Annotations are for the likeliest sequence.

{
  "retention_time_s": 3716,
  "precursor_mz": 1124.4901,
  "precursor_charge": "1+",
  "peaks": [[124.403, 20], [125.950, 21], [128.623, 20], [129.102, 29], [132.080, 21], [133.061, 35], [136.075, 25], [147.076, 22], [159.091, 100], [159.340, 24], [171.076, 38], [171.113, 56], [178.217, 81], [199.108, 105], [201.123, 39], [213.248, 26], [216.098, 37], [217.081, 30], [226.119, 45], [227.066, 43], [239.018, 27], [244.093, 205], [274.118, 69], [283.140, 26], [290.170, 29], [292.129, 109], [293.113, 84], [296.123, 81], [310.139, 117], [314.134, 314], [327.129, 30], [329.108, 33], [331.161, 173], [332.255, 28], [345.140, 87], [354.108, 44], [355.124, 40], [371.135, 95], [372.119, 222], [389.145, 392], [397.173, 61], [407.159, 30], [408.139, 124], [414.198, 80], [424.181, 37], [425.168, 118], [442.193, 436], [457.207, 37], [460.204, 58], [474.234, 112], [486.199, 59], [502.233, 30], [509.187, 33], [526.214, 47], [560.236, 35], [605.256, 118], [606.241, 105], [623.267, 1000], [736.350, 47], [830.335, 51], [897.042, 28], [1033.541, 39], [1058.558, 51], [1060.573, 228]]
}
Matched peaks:
mz,ion
310.139,y2
425.168,y3
526.214,y4
623.267,y5
736.350,y6
274.118,b2
389.145,b3
502.233,b4
292.129,y2-H2O
407.159,y3-H2O
509.187,y4-NH3
605.256,y5-H2O
606.241,y5-NH3
474.234,a4
296.123,internal-PTD-H2O
314.134,internal-PTD
327.129,internal-TDQ-H2O
345.140,internal-TDQ
442.193,internal-PTDQ
136.075,imm(Y)
159.091,imm(W)
Match: WSDIPTDQY
Assignment confidence: near certain, 99%
Other candidates: none
Modifications: none
Monoisotopic mass: 1123.4822 Da
Explained intensity: 57%
From protein: Importin-13 (IPO13, O94829)
Organism: Homo sapiens
Neutral mass: 1123.483 Da

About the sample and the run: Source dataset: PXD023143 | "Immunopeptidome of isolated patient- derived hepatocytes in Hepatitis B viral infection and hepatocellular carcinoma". The sample comes from Homo sapiens. Sample conditions: extract: HLA-I bound peptides (immunoprecipitation). No protease digestion was performed before the peptides were measured. These are HCD spectra acquired on Orbitrap Fusion Lumos.